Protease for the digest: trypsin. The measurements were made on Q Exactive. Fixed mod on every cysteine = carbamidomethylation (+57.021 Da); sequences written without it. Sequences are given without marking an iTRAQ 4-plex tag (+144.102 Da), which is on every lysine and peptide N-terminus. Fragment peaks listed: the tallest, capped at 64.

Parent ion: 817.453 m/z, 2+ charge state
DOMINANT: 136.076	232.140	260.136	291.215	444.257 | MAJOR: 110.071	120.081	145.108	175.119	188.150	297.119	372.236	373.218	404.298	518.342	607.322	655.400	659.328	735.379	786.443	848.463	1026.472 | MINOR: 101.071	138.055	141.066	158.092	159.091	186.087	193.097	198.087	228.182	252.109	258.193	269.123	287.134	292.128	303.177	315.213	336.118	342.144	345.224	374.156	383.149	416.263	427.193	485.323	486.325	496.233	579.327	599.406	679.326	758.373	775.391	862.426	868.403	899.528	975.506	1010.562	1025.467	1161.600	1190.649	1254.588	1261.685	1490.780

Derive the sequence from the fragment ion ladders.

The 2+ precursor ion, m/z 817.453, has neutral mass 1632.891 Da.

y-ion ladder, read starting at the C-terminus, from H2O plus a proton (19.018):
y1 291.215: +272.197 = K(+144.10)
y2 404.298: +113.083 = L/I
y3 518.342: +114.044 = N
y4 655.400: +137.058 = H
y5 786.443: +131.043 = M
y6 899.528: +113.085 = L/I
y8 1190.649: +291.121 = possibly Q + Y
y9 1261.685: +71.036 = A
Spacing between the final y ion and MH+: 372.21 = possibly D + L/I, or E + V, or M + P, after taking off the terminal +144.10

The b ladder begins at 1.007 (a proton) and is read from the N-terminus:
b1 260.136: +259.129 = D with the terminal +144.10
b2 373.218: +113.082 = L/I
b3 444.257: +71.039 = A
b4 607.322: +163.065 = Y
b5 735.379: +128.057 = Q
b6 848.463: +113.084 = L/I

Peptide matched to the spectrum: DIAYQLMHNIK, computed mass 1632.890 Da. The mass differences alone cannot distinguish L from I.

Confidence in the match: 0.99
Peak assignments: [(101.071, "immonium Q"), (110.071, "immonium H"), (136.076, "immonium Y"), (145.108, "intact tag"), (232.140, "a1"), (252.109, "int HN"), (260.136, "b1"), (291.215, "y1"), (292.128, "int YQ"), (345.224, "a2"), (373.218, "b2"), (383.149, "int MHN"), (404.298, "y2"), (416.263, "a3"), (444.257, "b3"), (496.233, "int LMHN"), (518.342, "y3"), (579.327, "a4"), (607.322, "b4"), (655.400, "y4"), (735.379, "b5"), (786.443, "y5"), (848.463, "b6"), (899.528, "y6"), (1010.562, "y7-NH3"), (1190.649, "y8"), (1261.685, "y9")]